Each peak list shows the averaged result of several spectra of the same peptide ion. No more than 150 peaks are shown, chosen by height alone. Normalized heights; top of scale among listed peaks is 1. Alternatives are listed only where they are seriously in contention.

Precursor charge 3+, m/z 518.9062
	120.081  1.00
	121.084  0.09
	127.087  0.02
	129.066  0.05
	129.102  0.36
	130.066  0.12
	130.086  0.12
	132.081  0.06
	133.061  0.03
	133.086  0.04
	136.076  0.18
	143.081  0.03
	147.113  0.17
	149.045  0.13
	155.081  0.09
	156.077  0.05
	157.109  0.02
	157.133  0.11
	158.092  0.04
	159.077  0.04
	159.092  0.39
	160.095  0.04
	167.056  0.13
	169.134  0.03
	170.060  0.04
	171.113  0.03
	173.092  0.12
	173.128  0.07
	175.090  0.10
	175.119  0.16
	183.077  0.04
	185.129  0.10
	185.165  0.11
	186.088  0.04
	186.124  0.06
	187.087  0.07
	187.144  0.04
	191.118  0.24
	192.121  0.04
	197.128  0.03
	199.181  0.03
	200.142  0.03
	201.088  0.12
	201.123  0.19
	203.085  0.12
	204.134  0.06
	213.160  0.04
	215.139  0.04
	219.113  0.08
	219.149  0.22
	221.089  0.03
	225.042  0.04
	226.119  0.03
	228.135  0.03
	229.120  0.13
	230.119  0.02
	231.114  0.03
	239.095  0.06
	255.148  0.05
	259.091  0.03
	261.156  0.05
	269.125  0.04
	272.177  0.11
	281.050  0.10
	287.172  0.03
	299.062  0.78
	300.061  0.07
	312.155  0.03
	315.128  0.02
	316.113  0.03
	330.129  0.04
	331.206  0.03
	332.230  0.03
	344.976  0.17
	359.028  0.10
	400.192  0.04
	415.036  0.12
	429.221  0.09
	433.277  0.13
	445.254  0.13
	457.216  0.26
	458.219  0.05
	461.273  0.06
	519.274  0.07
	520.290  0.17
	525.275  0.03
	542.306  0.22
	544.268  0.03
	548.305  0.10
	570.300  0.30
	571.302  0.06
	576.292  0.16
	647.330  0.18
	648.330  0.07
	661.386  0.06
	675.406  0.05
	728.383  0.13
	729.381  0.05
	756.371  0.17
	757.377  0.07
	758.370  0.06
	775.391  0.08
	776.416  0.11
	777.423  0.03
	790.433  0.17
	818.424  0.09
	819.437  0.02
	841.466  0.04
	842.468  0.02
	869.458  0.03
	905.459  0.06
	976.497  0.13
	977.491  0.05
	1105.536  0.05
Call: MAAEEFTQAMNGVR (prob. 99%)
Modified residues: none | Molecular formula: C64H103N19O22S2 | Bonds covered: 7 of 13 | Species: Escherichia coli | Order not shown by the fragments: M1-A2, A3-T7, G12-V13
Labelled peaks:
mz,ion
175.119,y1
331.206,y3
445.254,y4
576.292,y5
647.330,y6
775.391,y7
203.085,b2
157.109,y1-H2O
158.092,y1-NH3
175.090,a2
120.081,imm. F
121.084,imm. F 13C
648.330,y6 13C

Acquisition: Material from Escherichia coli was analysed. Ion dissociation was performed by HCD.